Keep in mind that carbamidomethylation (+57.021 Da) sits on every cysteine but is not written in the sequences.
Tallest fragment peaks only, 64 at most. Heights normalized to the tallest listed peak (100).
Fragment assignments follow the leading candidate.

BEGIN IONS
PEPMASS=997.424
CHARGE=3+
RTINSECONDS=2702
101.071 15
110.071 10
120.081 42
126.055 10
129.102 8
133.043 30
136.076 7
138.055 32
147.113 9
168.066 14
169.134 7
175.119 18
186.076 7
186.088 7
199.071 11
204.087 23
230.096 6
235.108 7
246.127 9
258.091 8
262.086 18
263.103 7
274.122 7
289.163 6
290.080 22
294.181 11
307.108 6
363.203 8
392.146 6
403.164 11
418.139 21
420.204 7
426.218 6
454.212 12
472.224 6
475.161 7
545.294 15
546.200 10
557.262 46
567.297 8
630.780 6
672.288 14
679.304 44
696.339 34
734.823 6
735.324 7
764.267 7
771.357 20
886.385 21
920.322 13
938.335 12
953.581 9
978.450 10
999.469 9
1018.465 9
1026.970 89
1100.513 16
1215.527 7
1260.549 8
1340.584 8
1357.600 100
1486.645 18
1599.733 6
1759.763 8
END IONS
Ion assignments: 101.071 -> imm Q; 110.071 -> imm H; 133.043 -> a1; 175.119 -> y1; 186.088 -> internal QG; 230.096 -> internal PC-CO; 246.127 -> internal CL-CO; 258.091 -> internal PC; 262.086 -> a2; 274.122 -> internal CL; 289.163 -> y2; 290.080 -> b2; 294.181 -> internal PPV; 403.164 -> internal CLE; 418.139 -> b3; 420.204 -> y3; 454.212 -> internal PPVC; 472.224 -> internal PCTI; 475.161 -> b4; 546.200 -> b5; 557.262 -> y4; 567.297 -> internal PPVCL; 630.780 -> y10²⁺; 672.288 -> y5; 679.304 -> y11²⁺; 696.339 -> internal PPVCLE; 734.823 -> y12-H2O²⁺; 735.324 -> y12-H2O²⁺+i; 764.267 -> b6; 771.357 -> y6; 886.385 -> y7; 920.322 -> b8-H2O; 938.335 -> b8; 978.450 -> y16²⁺; 999.469 -> y8; 1018.465 -> y17-NH3²⁺; 1026.970 -> y17²⁺; 1100.513 -> y9; 1260.549 -> y10; 1340.584 -> y11-NH3; 1357.600 -> y11; 1486.645 -> y12; 1599.733 -> y13; 1759.763 -> y14
Best hit: CEQGAW[Dioxidation]SSPPVCLEPCTIDVDHMNR
Confidence in the match: 90%
Theoretical neutral mass: 2989.2463 Da
Intensity explained: 76%
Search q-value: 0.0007
From protein: Coagulation factor XIII B chain (F13b, Q07968)
Order taken from the database: C1-E2, P10-V11

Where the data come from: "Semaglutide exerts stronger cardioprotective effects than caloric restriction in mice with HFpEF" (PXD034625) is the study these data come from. The sample is from Mus musculus. Proteins from plasma digested with trypsin, peptides fractionated offline (Dionex Ultimate 3000), separated by Easy-nLC 1200 and measured on Orbitrap Exploris 480 or Q Exactive HF; DDA library runs, DIA for samples. Conditions of this sample: material: blood plasma. Proteolytic enzyme: trypsin. The technique used to fragment the peptides was HCD.